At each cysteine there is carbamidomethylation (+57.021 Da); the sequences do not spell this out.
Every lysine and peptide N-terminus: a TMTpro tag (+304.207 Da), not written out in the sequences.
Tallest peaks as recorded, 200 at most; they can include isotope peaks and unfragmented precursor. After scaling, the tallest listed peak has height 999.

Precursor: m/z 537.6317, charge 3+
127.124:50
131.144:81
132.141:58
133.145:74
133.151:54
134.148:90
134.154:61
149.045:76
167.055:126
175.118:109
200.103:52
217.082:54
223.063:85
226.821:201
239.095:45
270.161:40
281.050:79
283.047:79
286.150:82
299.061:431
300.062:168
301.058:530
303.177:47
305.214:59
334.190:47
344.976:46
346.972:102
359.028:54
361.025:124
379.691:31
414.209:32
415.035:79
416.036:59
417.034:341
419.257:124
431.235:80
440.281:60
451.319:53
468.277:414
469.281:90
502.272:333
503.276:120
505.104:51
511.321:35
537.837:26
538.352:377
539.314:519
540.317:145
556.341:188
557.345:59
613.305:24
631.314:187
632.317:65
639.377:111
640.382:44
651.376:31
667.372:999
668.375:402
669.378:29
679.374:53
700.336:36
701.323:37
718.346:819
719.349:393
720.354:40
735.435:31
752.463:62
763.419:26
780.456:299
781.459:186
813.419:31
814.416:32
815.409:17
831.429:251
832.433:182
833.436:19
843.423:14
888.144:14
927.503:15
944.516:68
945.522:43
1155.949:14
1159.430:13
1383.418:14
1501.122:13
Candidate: YAQLLSEAQQR
Confidence in the match: almost certain
Chemical formula: C64[13C]7H116N18[15N]2O22 | Calculated monoisotopic mass: 1609.8749 Da | Precursor mass error: -1.0 ppm | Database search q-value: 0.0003 | Stretches of unproven order: none
Matched peaks:
- 175.118: y1
- 303.177: y2
- 431.235: y3
- 502.272: y4
- 631.314: y5
- 718.346: y6
- 831.429: y7
- 944.516: y8
- 468.277: b1
- 539.314: b2
- 667.372: b3
- 780.456: b4
- 286.150: y2-NH3
- 414.209: y3-NH3
- 613.305: y5-H2O
- 700.336: y6-H2O
- 701.323: y6-NH3
- 813.419: y7-H2O
- 440.281: a1
- 511.321: a2
- 639.377: a3
- 752.463: a4
- 200.103: internal AQ
- 217.082: internal SE
- 305.214: tag ion
- 127.124: reporter
- 131.144: reporter
- 132.141: reporter
- 133.145: reporter
- 133.151: reporter
- 134.148: reporter
- 134.154: reporter
- 469.281: b1 M+1
- 503.276: y4 M+1
- 540.317: b2 M+1
- 632.317: y5 M+1
- 640.382: a3 M+1
- 668.375: b3 M+1
- 669.378: b3 M+2
- 719.349: y6 M+1
- 720.354: y6 M+2
- 781.459: b4 M+1
- 814.416: y7-H2O M+1
- 832.433: y7 M+1
- 833.436: y7 M+2
- 945.522: y8 M+1

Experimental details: Proteins were proteolysed with trypsin. Which instrument? Orbitrap Fusion Lumos.